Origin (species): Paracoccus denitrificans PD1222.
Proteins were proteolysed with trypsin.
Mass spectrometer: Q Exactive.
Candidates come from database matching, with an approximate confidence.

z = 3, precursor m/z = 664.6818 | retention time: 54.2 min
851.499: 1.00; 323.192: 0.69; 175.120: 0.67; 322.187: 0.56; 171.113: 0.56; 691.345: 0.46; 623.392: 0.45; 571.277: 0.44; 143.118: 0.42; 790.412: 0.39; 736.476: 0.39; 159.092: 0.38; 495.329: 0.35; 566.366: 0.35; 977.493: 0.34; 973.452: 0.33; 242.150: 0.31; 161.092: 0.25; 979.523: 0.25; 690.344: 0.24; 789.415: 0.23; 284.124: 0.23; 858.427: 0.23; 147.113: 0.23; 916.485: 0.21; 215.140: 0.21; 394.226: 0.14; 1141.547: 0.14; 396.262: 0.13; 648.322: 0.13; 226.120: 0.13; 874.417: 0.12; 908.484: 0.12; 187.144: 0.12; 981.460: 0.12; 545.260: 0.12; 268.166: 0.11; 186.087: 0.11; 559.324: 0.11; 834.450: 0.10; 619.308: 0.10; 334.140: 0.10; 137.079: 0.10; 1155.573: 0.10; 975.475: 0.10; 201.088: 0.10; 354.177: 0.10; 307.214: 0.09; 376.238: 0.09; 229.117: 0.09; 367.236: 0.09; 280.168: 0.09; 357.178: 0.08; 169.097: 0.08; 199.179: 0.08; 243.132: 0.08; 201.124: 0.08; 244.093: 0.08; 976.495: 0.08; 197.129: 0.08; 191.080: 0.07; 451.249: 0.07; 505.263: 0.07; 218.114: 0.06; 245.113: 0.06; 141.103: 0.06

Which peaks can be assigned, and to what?
m/z 161.092: y2 +AA
m/z 218.114: y3 +G
m/z 571.277: y6 +PQQ
m/z 858.427: y8 +MR
m/z 973.452: y9 +D
m/z 1141.547: y11 +PA
m/z 396.262: b4
m/z 495.329: b5 +V
m/z 566.366: b6 +A
m/z 623.392: b7 +G
m/z 736.476: b8 +I
m/z 851.499: b9 +D
m/z 916.485: b18^2+
m/z 307.214: b3-18
m/z 242.150: int. AVA
m/z 268.166: int. PVA
m/z 284.124: int. DPA
m/z 354.177: int. PQQ
m/z 357.178: int. AGID
m/z 367.236: int. PVAV

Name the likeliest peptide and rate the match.
KPVAVAGIDPADMRPQQGAA (confident, 99%)

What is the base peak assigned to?
The identity of the m/z 851.499 peak is b9: the first 9 residues (KPVAVAGID), charge 1+.

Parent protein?
Sulfoacetaldehyde acetyltransferase (Pden_1642, A1B2J5), residues 574 to 593 (not unique: other genes encoding it, 1).

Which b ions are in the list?
b4, b5, b6, b7, b8, b9 and b18.